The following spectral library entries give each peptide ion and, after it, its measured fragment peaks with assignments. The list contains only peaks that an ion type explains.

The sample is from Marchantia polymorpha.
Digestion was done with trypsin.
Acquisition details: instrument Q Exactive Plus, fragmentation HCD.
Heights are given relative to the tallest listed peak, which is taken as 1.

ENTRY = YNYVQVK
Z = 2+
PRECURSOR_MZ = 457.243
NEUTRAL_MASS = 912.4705
  101.07: 0.05 immonium Q
  129.10: 0.11 y1-H2O
  130.09: 0.07 y1-NH3
  136.08: 1.00 immonium Y
  147.11: 0.13 y1
  228.13: 0.06 internal VQ
  246.18: 0.07 y2
  250.12: 0.06 a2
  261.09: 0.07 b2-NH3
  278.11: 0.15 b2
  310.18: 0.03 y5-NH3 2+
  356.23: 0.07 y3-H2O
  357.21: 0.08 y3-NH3
  374.24: 0.10 y3
  377.18: 0.04 internal NYV
  391.20: 0.09 internal YVQ
  473.31: 0.11 y4
  636.37: 0.21 y5
  733.39: 0.09 y6-NH3
  750.41: 0.16 y6
Conf.: 99%

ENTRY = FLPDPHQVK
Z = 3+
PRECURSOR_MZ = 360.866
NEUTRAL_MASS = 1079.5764
  120.08: 1.00 immonium F
  129.10: 0.26 y1-H2O
  130.09: 0.19 y1-NH3
  147.11: 0.33 y1
  185.09: 0.20 internal PD-CO
  213.09: 0.30 internal PD
  233.16: 0.54 a2
  235.12: 0.17 internal PH
  256.15: 0.05 y4 2+
  261.16: 0.09 b2
  266.12: 0.08 internal HQ
  304.68: 0.26 y5 2+
  356.23: 0.05 y3-H2O
  357.21: 0.05 y3-NH3
  363.18: 0.11 internal PHQ
  374.24: 0.07 y3
  410.72: 0.09 y7 2+
  462.25: 0.08 internal PHQV
  511.30: 0.14 y4
  608.35: 0.31 y5
Conf.: 99%

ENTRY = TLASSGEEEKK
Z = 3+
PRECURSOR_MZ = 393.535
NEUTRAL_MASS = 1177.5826
  102.06: 0.05 immonium E
  129.10: 0.16 y1-H2O
  130.09: 0.06 y1-NH3
  131.08: 0.16 internal AS-CO
  147.11: 0.15 y1
  159.08: 0.13 internal AS
  187.14: 1.00 a2
  215.14: 0.14 b2
  275.21: 0.10 y2
  403.70: 0.18 y7 2+
  447.21: 0.18 y8 2+
  482.73: 0.15 y9 2+
  533.29: 0.08 y4
  719.35: 0.14 y6
  806.39: 0.21 y7
  893.42: 0.10 y8
Conf.: 99%

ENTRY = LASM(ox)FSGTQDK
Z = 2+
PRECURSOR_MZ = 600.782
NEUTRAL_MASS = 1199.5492
  129.10: 0.35 y1-H2O
  147.11: 0.26 y1
  157.13: 0.65 a2
  185.13: 0.48 b2
  235.07: 0.37 internal SM(ox)
  254.15: 0.10 b3-H2O
  262.14: 0.16 y2
  272.16: 0.10 b3
  476.72: 0.22 y9-CH4SO 2+
  491.24: 0.09 y4
  508.72: 0.20 y9 2+
  548.26: 0.28 y5
  568.78: 0.10 parent-CH4SO 2+
  591.77: 0.10 parent-H2O 2+
  635.30: 0.69 y6
  782.37: 1.00 y7
  929.39: 0.12 y8
  952.44: 0.29 y9-CH4SO
  1016.44: 0.46 y9
  1087.46: 0.19 y10
Conf.: 99%